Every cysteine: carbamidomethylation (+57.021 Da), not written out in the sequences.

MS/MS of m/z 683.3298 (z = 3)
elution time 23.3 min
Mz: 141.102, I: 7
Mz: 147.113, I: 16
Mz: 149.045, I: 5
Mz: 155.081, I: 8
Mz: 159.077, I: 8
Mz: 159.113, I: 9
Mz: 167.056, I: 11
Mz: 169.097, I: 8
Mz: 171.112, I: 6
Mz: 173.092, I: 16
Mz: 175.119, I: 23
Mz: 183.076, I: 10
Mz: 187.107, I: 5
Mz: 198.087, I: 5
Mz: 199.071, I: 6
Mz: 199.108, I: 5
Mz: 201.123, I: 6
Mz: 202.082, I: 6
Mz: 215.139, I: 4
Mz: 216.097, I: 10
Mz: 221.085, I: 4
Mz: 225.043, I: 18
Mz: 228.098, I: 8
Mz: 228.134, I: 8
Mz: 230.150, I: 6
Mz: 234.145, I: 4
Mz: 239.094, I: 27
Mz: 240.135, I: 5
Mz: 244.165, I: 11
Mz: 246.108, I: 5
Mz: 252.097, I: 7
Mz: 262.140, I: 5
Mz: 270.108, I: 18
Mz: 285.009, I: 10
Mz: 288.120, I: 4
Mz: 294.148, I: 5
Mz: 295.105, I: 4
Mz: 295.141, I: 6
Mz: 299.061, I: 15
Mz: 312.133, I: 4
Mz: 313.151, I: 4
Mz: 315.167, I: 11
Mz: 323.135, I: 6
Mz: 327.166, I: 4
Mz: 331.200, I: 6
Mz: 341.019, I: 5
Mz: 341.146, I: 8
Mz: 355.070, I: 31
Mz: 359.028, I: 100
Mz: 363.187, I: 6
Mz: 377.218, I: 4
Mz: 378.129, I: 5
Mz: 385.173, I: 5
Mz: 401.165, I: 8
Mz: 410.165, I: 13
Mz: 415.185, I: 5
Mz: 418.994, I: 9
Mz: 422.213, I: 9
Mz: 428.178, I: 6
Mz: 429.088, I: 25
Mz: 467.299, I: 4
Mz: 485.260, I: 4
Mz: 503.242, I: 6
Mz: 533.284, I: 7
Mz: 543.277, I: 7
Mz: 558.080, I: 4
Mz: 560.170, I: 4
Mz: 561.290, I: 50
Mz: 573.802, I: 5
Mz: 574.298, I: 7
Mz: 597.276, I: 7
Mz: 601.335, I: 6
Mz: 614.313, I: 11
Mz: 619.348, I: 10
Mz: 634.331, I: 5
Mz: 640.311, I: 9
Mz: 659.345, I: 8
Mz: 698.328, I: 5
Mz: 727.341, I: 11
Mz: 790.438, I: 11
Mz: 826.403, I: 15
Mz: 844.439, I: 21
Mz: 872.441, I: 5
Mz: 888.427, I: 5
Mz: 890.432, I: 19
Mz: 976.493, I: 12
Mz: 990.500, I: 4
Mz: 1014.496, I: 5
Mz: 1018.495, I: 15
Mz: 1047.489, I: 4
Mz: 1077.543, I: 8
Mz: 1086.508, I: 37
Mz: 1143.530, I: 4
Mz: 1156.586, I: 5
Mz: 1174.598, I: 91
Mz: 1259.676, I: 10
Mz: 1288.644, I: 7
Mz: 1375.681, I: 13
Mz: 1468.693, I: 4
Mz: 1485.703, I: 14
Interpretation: EASASVQSNPTGETKPTTDK - 99%
Modifications: none; Chemical formula: C83H138N24O36; Source protein: UV excision repair protein RAD23 (Rad23, A9CBJ4); Position in protein: 84-103; Protein's organism: Schistosoma mansoni; Neutral mass: 2046.968 Da
Ion assignments:
147.113 y1
173.092 a2
183.076 b2-H2O
228.098 int SAS-H2O
246.108 int SAS
262.140 y2
270.108 b3-H2O
288.120 b3
295.141 int NPT-H2O
313.151 int NPT
315.167 int SVQ
341.146 b4-H2O
363.187 y3
385.173 int PTGE
415.185 int PTTD
428.178 b5-H2O
543.277 y5-H2O
561.290 y5
614.313 int PTGETK
790.438 y7
976.493 y9
1077.543 y10
1156.586 y11-H2O
1174.598 y11
1288.644 y12
1375.681 y13
1485.703 y14-H2O

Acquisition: The sample originates from Schistosoma mansoni. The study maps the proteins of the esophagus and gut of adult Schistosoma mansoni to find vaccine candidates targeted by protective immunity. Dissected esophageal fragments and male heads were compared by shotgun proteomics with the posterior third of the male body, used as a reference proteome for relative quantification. Recorded for this sample: material: male head; time: adult, 45 days after mouse infection; sex: male. Proteins were subjected to digestion with trypsin.